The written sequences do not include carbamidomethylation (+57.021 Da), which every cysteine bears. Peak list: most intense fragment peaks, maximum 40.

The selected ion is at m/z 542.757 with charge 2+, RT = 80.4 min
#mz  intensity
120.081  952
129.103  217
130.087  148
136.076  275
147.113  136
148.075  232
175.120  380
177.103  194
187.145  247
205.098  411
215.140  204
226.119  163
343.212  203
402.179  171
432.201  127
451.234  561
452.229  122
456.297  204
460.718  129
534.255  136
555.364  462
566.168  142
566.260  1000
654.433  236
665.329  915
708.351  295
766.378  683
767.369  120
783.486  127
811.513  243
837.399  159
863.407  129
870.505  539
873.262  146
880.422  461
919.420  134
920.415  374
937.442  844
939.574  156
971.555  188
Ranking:
1. FGNTVDFER, probability 99%
Elemental formula: C48H69N13O16 | Share of listed intensity explained: 56% | Cleavages seen: 7 of 8 | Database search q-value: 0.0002 | Protein match: Glycogen debranching enzyme (agl-1, O62334) | Precursor neutral mass: 1083.499 Da | Order not shown by the fragments: F7-E8
Marked peaks:
175.120	y1 +R
451.234	y3 +FE
566.260	y4 +D
665.329	y5 +V
766.378	y6 +T
880.422	y7 +N
937.442	y8 +G
205.098	b2 +FG
432.201	y7-17(2+)
920.415	y8-17
402.179	b4-18
177.103	a2
120.081	imm. F
Probable co-eluting peptide: ITSEVVIPAR, 2+, precursor 542.82. Ions: b2 215.140, y3 343.212, y4 456.297, y5 555.364, y6 654.433, y8 870.505, y9 971.555

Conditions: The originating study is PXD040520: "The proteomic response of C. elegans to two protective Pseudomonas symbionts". In terms of species, the sample is from Caenorhabditis elegans. Experimental condition: material: whole body; genotype: wild type; treatment: Pseudomonas lurida MYb11; time: 12 h post L4 (young adult); medium: peptone-free medium plates. Digested with trypsin. Data were collected with HCD fragmentation on Orbitrap Fusion Lumos.